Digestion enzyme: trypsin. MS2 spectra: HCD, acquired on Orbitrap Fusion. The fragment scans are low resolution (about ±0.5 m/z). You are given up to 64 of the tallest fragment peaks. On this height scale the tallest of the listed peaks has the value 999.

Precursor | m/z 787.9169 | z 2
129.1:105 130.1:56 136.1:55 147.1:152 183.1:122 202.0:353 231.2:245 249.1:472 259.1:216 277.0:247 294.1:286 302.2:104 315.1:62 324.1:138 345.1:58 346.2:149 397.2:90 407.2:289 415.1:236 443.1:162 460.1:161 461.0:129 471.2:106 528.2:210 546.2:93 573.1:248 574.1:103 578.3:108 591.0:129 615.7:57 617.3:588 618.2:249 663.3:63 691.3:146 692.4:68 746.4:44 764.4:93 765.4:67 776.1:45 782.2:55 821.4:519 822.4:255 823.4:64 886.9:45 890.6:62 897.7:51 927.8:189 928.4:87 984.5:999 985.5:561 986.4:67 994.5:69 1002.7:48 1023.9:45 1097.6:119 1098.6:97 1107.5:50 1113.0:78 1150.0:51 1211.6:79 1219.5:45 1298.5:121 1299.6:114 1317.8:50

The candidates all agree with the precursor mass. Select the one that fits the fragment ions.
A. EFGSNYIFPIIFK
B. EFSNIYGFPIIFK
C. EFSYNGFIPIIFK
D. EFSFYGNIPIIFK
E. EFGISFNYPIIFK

Best fit: B

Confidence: 99%
Peaks accounted for:
ion	m/z
y8	984.5
y5	617.3
y8 M+1	985.5
y7	821.4
a2	249.1
y3	407.2
y2	294.1
y7 M+1	822.4
y5 M+1	618.2
b5-18	573.1
b2	277.0
b2-18	259.1
b4-18	460.1
y1	147.1
b3-18	346.2
y11	1298.5
y9	1097.6
y11 M+1	1299.6
y1-18	129.1
b5-18 M+1	574.1
y9 M+1	1098.6
y6	764.4
y10	1211.6
imm. Y	136.1
y6-18	746.4